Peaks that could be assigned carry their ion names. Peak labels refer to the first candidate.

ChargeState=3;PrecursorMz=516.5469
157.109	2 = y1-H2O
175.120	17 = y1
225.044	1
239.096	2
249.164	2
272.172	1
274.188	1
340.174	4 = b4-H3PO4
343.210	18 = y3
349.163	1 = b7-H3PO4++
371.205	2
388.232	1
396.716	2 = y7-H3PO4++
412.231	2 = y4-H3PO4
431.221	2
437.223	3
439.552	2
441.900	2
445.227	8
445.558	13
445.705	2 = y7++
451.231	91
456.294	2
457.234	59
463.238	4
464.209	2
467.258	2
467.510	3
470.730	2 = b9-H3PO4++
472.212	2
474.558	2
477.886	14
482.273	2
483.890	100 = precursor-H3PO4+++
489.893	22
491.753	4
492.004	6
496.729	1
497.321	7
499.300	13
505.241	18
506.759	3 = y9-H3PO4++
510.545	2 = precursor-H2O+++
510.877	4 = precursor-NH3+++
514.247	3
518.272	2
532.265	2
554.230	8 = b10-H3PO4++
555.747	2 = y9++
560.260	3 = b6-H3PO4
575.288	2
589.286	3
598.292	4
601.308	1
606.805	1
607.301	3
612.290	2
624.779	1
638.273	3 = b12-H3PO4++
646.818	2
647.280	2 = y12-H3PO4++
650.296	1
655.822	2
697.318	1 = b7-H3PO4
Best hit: RGGS(ph)GYHSRS(ph)PAR
Posterior probability: 98%
Formula: C56H92N24O24P2 | Theoretical neutral mass: 1546.6192 Da | Intensity explained: 36% | Bonds covered: 4 of 12 | Stretches of unproven order: R1-S4, G5-Y6, H7-S10, P11-A12

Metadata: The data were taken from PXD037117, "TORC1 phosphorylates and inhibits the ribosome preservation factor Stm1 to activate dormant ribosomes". The study's record names Saccharomyces cerevisiae and Homo sapiens. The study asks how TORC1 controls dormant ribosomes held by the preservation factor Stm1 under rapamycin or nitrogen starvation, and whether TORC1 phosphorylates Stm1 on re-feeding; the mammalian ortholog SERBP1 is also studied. Conditions of this sample: extract: phosphopeptides (Fe(III)-IMAC enrichment). Recorded on Orbitrap Fusion Lumos.